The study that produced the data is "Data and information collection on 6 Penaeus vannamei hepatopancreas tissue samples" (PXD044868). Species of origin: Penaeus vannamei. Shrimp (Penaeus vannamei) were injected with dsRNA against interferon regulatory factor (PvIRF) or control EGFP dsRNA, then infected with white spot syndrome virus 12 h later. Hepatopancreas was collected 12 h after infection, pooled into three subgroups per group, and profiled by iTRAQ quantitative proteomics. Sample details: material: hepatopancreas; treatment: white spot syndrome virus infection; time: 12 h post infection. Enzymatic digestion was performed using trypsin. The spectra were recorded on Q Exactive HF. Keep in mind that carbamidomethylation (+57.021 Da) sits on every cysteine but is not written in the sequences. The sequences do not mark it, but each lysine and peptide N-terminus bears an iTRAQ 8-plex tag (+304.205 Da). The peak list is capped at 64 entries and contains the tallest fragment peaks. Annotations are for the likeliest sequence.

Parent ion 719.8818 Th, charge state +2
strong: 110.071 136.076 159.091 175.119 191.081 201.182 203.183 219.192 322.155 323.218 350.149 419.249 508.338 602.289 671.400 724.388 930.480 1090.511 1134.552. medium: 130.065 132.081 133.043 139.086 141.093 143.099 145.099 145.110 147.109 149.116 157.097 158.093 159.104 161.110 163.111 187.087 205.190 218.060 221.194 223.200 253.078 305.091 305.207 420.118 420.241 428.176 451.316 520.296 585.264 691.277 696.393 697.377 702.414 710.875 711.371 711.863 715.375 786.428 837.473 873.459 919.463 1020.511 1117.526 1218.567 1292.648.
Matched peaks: 158.093 -> y1-NH3, 175.119 -> y1, 419.249 -> b1, 428.176 -> int(PSQD), 520.296 -> b2, 585.264 -> y5-NH3, 602.289 -> y5, 696.393 -> a4, 697.377 -> y6-H2O, 710.875 -> parent-H2O++, 711.371 -> parent-NH3++, 715.375 -> y6, 724.388 -> b4, 837.473 -> b5, 919.463 -> y8, 1020.511 -> y9
Top candidate: NTGFIPSQDR (99%)
Formula: C55[13C]7H99N18[15N]O20
Calculated mass: 1437.7519 Da
Source protein: Putative fibrillin-2-like (C7M84_002386, A0A3R7PW33)
Organism: Penaeus vannamei
Precursor neutral mass: 1437.749 Da
Cleavage: one end was not made by the enzyme
Stretches of unproven order: G3-F4, P6-D9